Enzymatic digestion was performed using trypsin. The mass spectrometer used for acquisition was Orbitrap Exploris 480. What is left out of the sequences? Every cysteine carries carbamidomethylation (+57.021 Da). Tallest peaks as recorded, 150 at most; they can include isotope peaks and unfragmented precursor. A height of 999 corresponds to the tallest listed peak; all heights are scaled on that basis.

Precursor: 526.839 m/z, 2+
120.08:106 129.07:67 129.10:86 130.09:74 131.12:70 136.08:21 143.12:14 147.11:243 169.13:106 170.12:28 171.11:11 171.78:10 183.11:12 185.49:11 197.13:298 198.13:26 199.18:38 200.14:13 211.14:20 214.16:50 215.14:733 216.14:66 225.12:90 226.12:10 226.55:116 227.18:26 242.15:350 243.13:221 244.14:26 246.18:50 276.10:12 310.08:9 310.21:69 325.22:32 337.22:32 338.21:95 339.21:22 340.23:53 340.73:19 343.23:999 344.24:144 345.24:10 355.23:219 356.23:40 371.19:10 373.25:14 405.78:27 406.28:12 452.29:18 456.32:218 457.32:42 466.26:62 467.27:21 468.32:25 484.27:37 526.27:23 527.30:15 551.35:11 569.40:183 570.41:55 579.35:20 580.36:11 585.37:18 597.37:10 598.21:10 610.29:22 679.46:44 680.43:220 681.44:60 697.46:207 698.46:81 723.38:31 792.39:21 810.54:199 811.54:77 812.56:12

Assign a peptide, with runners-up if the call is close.
EIIQIIPVK
Chance of being right: 99%

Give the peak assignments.
129.10 y1-H2O
130.09 y1-NH3
147.11 y1
169.13 int. PV-CO
197.13 int. PV
198.13 int. PV iso1
199.18 int. II-CO
211.14 int. IP
214.16 int. IQ-CO
215.14 a2
216.14 a2 iso1
225.12 b2-H2O
227.18 int. II
242.15 int. IQ
243.13 b2
244.14 b2 iso1
246.18 y2
310.21 int. IPV
325.22 y3-H2O
338.21 b3-H2O
339.21 b3-H2O iso1
343.23 y3
344.24 y3 iso1
345.24 y3 iso2
355.23 int. IIQ
405.78 y7++
406.28 y7++ iso1
452.29 int. QIIP
456.32 y4
457.32 y4 iso1
466.26 b4-H2O
467.27 b4-H2O iso1
468.32 int. IIQI
484.27 b4
569.40 y5
570.41 y5 iso1
579.35 b5-H2O
580.36 b5-H2O iso1
680.43 y6-NH3
681.44 y6-NH3 iso1
697.46 y6
698.46 y6 iso1
810.54 y7
811.54 y7 iso1

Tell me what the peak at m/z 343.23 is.
Assignment for m/z 343.23: y3, i.e. the last 3 residues (PVK), charge 1+.

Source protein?
S41 family peptidase (CBS1_07270, A0ABX5QTT9), residues 182 to 190.

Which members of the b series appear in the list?
b2 and b4.